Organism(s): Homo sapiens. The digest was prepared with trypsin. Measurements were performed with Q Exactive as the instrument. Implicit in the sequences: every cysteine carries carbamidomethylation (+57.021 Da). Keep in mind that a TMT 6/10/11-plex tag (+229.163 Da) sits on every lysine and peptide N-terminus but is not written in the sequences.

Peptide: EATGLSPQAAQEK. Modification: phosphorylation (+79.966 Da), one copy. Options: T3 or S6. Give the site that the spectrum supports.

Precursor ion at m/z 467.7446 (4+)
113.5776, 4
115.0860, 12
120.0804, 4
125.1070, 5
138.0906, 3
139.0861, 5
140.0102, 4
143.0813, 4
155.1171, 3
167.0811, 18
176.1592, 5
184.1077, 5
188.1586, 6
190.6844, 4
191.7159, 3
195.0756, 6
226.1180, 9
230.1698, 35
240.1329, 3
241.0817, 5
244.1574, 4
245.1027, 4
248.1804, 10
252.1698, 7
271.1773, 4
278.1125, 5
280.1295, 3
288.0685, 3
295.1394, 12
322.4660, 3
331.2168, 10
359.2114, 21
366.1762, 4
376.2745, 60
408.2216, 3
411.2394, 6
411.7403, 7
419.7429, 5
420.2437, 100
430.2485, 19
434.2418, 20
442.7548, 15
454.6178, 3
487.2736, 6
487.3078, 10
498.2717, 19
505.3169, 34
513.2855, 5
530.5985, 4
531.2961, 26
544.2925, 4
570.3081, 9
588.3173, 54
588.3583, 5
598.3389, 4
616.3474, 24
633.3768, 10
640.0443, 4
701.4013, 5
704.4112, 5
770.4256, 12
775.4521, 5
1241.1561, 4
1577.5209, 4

A modification at S6 accounts for b3 at 531.2961, b4 at 588.3173 and b5 at 701.4013, whereas one at T3 does not. The modification lies on S6, hence EATGLS(+79.97)PQAAQEK.

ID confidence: confident
Interpreted peaks: 115.0860 (AA-CO internal) | 143.0813 (AA internal) | 226.1180 (PQ internal) | 230.1698 (intact tag) | 244.1574 (y2-H2O++) | 331.2168 (a1) | 359.2114 (b1) | 376.2745 (y1) | 430.2485 (b2) | 487.3078 (y2-H2O) | 505.3169 (y2) | 513.2855 (b3-H2O) | 531.2961 (b3) | 570.3081 (b4-H2O) | 588.3173 (b4) | 616.3474 (y3-NH3) | 633.3768 (y3) | 701.4013 (b5) | 704.4112 (y4) | 770.4256 (b6-H3PO4) | 775.4521 (y5)